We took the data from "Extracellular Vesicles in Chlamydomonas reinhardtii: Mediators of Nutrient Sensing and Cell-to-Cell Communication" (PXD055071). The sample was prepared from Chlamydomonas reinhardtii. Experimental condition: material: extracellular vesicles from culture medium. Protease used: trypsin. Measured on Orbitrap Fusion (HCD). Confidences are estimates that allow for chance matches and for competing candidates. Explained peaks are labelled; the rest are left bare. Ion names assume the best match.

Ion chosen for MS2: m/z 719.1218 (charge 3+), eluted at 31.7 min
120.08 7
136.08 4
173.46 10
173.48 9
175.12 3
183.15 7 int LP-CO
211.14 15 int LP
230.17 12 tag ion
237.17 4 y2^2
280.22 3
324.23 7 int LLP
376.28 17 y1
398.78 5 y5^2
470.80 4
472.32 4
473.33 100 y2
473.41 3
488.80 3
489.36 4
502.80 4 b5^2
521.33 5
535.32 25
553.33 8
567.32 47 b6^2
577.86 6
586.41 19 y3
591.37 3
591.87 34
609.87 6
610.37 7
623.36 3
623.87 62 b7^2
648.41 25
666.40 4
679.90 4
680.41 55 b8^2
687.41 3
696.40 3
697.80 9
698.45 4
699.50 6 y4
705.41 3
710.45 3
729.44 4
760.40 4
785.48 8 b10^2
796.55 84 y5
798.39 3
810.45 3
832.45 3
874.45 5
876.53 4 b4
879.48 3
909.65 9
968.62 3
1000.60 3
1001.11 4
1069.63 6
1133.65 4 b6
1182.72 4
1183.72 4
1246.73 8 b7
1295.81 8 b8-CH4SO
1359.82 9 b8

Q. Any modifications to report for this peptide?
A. Yes, specifically a TMT 6/10/11-plex tag on the N-terminus, a TMT 6/10/11-plex tag on K1, oxidation on M2 and a TMT 6/10/11-plex tag on K13.

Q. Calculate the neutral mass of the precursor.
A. 2154.344 Da = 3 × (m/z − 1.00728).

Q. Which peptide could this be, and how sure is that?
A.
#1 (+229.16)-K(+229.16)M(+15.99)AAQELLPLLPK(+229.16), very strong, 99%

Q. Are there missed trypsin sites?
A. 1, on the C-terminal side of K1.

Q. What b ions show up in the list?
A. b4, b5, b6, b7, b8 and b10.